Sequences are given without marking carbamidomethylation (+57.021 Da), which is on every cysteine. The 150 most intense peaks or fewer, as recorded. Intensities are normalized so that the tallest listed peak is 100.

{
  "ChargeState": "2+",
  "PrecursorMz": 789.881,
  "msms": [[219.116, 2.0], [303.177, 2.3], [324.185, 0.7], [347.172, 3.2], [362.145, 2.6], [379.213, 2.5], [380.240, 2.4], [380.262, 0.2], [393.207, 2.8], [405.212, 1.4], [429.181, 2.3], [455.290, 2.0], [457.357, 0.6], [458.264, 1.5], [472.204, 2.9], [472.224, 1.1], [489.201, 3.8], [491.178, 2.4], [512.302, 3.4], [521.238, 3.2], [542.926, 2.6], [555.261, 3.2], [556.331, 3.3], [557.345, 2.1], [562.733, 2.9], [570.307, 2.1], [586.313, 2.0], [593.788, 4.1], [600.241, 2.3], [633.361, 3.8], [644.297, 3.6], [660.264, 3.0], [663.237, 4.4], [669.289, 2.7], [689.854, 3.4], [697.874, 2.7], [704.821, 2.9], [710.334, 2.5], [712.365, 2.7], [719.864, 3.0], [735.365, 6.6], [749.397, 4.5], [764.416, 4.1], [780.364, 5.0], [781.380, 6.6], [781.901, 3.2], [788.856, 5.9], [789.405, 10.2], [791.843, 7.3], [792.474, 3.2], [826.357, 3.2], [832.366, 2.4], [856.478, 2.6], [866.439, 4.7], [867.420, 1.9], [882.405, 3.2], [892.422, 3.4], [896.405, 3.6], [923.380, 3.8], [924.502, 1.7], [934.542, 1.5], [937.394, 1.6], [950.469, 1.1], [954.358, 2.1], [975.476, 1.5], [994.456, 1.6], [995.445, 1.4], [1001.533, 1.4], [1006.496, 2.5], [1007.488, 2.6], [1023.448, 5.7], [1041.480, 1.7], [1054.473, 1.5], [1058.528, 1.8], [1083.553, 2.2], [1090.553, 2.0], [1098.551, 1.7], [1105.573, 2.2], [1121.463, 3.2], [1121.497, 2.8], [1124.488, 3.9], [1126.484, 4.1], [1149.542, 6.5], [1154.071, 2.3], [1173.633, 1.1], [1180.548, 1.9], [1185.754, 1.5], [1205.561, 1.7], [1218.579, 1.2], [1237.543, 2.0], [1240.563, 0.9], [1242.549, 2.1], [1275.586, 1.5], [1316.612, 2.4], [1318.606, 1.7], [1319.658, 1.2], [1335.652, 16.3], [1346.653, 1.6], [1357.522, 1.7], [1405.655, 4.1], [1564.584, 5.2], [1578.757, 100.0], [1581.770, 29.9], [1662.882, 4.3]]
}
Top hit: unassigned
Observed mass: 1577.747 Da

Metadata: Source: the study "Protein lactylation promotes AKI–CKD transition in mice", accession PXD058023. Origin (species): Mus musculus. Conditions of this sample: material: kidney. Digestion of the proteins employed trypsin. Measurements were performed with timsTOF Pro as the instrument. Peaks come from MaxQuant's processed lists, in which most multiply charged fragments are given as 1+.